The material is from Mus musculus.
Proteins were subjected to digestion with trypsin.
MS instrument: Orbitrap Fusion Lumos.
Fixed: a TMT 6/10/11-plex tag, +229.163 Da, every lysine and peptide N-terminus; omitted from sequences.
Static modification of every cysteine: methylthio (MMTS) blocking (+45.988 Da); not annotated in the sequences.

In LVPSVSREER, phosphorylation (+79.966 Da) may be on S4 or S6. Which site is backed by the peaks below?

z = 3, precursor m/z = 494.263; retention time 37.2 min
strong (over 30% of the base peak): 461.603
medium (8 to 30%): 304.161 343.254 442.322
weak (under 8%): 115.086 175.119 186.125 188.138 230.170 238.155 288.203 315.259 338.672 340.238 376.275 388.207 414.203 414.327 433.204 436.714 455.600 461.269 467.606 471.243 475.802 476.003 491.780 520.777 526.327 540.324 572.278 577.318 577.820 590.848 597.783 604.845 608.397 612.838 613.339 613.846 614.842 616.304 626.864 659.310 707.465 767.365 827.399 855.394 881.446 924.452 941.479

y5^2+ at 338.672 and y6^2+ at 388.207: consistent with S4, not with S6. The modification sits at S4, so the peptide is LVPS[+79.9663]VSREER.

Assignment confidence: 99%
What each peak is:
m/z 175.119: y1
m/z 230.170: tag ion
m/z 304.161: y2
m/z 315.259: a1
m/z 338.672: y5^2+
m/z 343.254: b1
m/z 388.207: y6^2+
m/z 414.327: a2
m/z 433.204: y3
m/z 442.322: b2
m/z 461.603: p-H3PO4^3+
m/z 471.243: y8-H3PO4^2+
m/z 475.802: b7-H3PO4^2+
m/z 520.777: y9-H3PO4^2+
m/z 540.324: b8-H3PO4^2+
m/z 572.278: y4-NH3
m/z 604.845: b9-H3PO4^2+
m/z 608.397: b4-H3PO4
m/z 659.310: y5-NH3
m/z 707.465: b5-H3PO4
m/z 941.479: y8-H3PO4